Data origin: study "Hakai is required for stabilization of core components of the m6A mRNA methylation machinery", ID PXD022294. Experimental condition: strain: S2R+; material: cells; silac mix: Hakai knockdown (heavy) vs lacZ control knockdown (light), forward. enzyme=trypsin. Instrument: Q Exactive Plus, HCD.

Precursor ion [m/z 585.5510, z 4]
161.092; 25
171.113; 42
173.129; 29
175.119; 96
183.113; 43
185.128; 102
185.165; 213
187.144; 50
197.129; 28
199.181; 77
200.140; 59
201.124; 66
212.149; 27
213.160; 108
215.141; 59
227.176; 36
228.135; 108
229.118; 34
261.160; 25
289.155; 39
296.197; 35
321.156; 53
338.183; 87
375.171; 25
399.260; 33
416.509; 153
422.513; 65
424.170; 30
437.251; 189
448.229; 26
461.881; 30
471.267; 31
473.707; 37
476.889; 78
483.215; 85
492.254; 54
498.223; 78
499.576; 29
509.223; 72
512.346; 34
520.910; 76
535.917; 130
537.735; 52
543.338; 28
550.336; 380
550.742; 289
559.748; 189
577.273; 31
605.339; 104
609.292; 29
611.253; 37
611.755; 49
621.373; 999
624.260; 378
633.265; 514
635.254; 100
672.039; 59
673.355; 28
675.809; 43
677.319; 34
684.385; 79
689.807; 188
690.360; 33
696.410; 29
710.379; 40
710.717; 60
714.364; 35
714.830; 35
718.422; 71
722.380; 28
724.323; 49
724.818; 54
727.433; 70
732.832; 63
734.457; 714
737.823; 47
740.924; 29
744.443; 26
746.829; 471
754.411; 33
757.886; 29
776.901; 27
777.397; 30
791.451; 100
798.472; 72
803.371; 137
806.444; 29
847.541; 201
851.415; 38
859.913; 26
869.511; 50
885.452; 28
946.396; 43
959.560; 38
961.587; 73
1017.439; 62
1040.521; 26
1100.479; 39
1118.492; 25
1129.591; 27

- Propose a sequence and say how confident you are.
  TSGHDHPDVATM(ox)LNILALVYR (0.99)

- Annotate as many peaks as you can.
  621.373 [y(5)]; 734.457 [y(6)]; 633.265 [b(12)++]; 746.829 [b(14)++]; 550.336 [y(4)]; 624.260 [b(12)-H2O++]; 550.742 [b(11)-H2O++]; 185.165 [int. LV-CO]; 847.541 [y(7)]; 437.251 [y(3)]; 559.748 [b(11)++]; 689.807 [b(13)++]; 803.371 [b(15)++]; 535.917 [b(15)+++]; 213.160 [int. LV]; 228.135 [int. LN]; 185.128 [int. LA]; 635.254 [b(6)]; 175.119 [y(1)]; 338.183 [y(2)]; 498.223 [b(14)+++]; 199.181 [int. IL-CO]; 961.587 [y(8)]; 509.223 [b(10)++]; 422.513 [b(12)+++]; 1017.439 [b(10)]; 200.140 [int. LN-CO]; 321.156 [y(2)-NH3]; 737.823 [b(14)-H2O++]; 946.396 [b(9)]; 171.113 [int. VA]; 1100.479 [b(11)-H2O]; 473.707 [b(9)++]; 227.176 [int. IL]; 424.170 [b(8)++]; 859.913 [b(16)++]; 1118.492 [b(11)]; 161.092 [a(2)]; 375.171 [int. M(ox)LN]

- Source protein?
  Kinesin light chain (Klc, P46824), residues 219 to 239.

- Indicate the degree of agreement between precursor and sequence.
  Theory gives m/z 585.5508; the error is then +0.4 ppm.

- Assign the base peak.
  Ion y(5) is the peak at m/z 621.373: the last 5 residues (ALVYR), charge 1+.